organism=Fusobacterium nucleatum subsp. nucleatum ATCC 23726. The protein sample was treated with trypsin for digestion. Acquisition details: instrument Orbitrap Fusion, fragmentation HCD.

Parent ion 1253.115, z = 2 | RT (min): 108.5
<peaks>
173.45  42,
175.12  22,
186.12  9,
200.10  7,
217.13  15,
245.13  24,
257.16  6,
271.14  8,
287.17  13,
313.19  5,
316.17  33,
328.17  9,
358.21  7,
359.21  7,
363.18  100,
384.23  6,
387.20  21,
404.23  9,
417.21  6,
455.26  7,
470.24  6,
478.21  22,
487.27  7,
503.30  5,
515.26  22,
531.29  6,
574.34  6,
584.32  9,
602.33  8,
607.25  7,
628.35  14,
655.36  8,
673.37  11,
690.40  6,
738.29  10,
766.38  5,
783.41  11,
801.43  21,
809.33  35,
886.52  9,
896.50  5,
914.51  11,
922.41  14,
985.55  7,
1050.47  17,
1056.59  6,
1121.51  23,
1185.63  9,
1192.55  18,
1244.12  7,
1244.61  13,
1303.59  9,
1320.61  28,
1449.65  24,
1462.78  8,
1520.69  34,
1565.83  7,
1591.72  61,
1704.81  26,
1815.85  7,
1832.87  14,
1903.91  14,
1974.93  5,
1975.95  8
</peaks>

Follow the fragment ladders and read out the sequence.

Converting the precursor at m/z 1253.115 (2+) to neutral mass gives 2504.215 Da.

The y ions, taken from the C-terminus, build up from water plus a proton (19.018):
y1 175.12: +156.10 = R
y3 363.18: +188.06 = a gap (could be G + M, or S + T, in either order)
y4 478.21: +115.03 = tentatively D
y5 607.25: +129.04 = E
y6 738.29: +131.04 = M
y7 809.33: +71.04 = A
y8 922.41: +113.08 = L/I
y9 1050.47: +128.06 = Q
y10 1121.51: +71.04 = A
y11 1192.55: +71.04 = A
y12 1320.61: +128.06 = Q
y13 1449.65: +129.04 = E
y14 1520.69: +71.04 = A
y15 1591.72: +71.03 = A
y16 1704.81: +113.09 = L/I
y17 1832.87: +128.06 = Q
y18 1903.91: +71.04 = A
y19 1974.93: +71.02 = A
MH+ - last y ion: 530.29 = a gap (residues unknown)

The b ions, taken from the N-terminus, build up from a proton (1.007):
b2 186.12: +185.11 = a gap (could be G + K, in either order)
b3 287.17: +101.05 = T
b4 384.23: +97.06 = P
b5 531.29: +147.06 = F
b6 602.33: +71.04 = A
b7 673.37: +71.04 = A
b8 801.43: +128.06 = Q
b9 914.51: +113.08 = L/I
b10 985.55: +71.04 = A
b11 1056.59: +71.04 = A
b12 1185.63: +129.04 = E

Together the steps give <gap 185.11>TPFAAQLAAEQAAQLAME<gap 115.03><gap 188.06>R, with each open stretch written as its mass. L is written for L/I.

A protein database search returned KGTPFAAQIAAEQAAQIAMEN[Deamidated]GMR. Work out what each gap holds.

KG accounts for the 185.11 gap (calc. 185.116).
N[Deamidated] accounts for the 115.03 gap (calc. 115.027).
GM accounts for the 188.06 gap (calc. 188.062).
Calculated mass 2504.215 Da; observed 2504.215 Da.

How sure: 99%
Peaks accounted for:
| m/z | ion |
|---|---|
| 175.12 | y1 |
| 186.12 | b2 |
| 200.10 | internal AQ |
| 217.13 | internal PF-CO |
| 245.13 | internal PF |
| 271.14 | internal AAQ |
| 287.17 | b3 |
| 313.19 | internal AQI |
| 316.17 | internal PFA |
| 363.18 | y3 |
| 384.23 | b4 |
| 387.20 | internal PFAA |
| 417.21 | internal TPFA |
| 478.21 | y4 |
| 503.30 | a5 |
| 515.26 | internal PFAAQ |
| 531.29 | b5 |
| 574.34 | a6 |
| 584.32 | b6-H2O |
| 602.33 | b6 |
| 607.25 | y5 |
| 628.35 | internal PFAAQI |
| 655.36 | b7-H2O |
| 673.37 | b7 |
| 738.29 | y6 |
| 783.41 | b8-H2O |
| 801.43 | b8 |
| 809.33 | y7 |
| 886.52 | a9 |
| 896.50 | b9-H2O |
| 914.51 | b9 |
| 922.41 | y8 |
| 985.55 | b10 |
| 1050.47 | y9 |
| 1056.59 | b11 |
| 1121.51 | y10 |
| 1185.63 | b12 |
| 1192.55 | y11 |
| 1244.12 | prec-H2O^2 |
| 1244.61 | prec-NH3^2 |
| 1303.59 | y12-NH3 |
| 1320.61 | y12 |
| 1449.65 | y13 |
| 1520.69 | y14 |
| 1591.72 | y15 |
| 1704.81 | y16 |
| 1815.85 | y17-NH3 |
| 1832.87 | y17 |
| 1903.91 | y18 |
| 1974.93 | y19 |
| 1975.95 | y19 13C |